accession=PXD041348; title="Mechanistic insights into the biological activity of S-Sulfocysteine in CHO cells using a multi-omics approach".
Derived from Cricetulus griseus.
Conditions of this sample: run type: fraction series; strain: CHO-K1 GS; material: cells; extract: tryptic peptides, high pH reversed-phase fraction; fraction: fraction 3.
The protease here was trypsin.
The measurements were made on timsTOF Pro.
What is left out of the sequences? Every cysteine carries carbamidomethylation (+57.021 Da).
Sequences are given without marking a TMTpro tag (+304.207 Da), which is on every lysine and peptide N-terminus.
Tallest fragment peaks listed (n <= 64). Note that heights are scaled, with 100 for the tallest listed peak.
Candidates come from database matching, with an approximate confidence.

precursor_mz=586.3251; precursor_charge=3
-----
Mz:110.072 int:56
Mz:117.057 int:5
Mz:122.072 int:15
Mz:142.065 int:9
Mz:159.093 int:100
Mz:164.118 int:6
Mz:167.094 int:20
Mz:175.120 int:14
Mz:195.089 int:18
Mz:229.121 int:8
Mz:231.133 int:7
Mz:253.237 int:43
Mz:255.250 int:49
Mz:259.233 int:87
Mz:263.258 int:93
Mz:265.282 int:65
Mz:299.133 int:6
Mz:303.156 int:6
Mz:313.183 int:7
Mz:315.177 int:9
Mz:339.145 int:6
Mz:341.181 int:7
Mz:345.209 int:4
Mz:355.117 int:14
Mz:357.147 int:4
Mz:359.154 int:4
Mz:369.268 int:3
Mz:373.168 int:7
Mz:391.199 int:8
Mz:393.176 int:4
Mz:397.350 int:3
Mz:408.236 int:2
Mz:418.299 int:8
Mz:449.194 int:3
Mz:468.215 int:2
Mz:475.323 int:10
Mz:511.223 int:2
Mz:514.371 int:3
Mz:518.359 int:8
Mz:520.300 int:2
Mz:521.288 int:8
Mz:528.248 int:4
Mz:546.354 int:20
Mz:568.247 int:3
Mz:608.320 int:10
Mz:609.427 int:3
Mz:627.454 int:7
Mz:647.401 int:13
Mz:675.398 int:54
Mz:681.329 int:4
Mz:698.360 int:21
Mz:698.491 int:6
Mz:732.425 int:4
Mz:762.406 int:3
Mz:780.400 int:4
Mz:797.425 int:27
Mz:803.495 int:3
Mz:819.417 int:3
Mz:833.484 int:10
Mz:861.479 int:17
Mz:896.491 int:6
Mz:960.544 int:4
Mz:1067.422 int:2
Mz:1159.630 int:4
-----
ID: LGAEWVVLGHSER (firm, 99%)
Calculated mass: 1755.9593 Da; Bonds covered: 10 of 12; Neutral mass: 1755.953 Da; Cleavage: one end was not made by the enzyme; Residues the ladder does not order: L8-G9, S11-E12
Interpreted peaks:
110.072,Imm-H
159.093,Imm-W
175.120,y1
391.199,y3
418.299,b1
475.323,b2
511.223,y4-NH3
518.359,a3
528.248,y4
546.354,b3
568.247,y5-NH3
647.401,a4
675.398,b4
681.329,y6-NH3
698.360,y6
780.400,y7-NH3
797.425,y7
833.484,a5
861.479,b5
896.491,y8
960.544,b6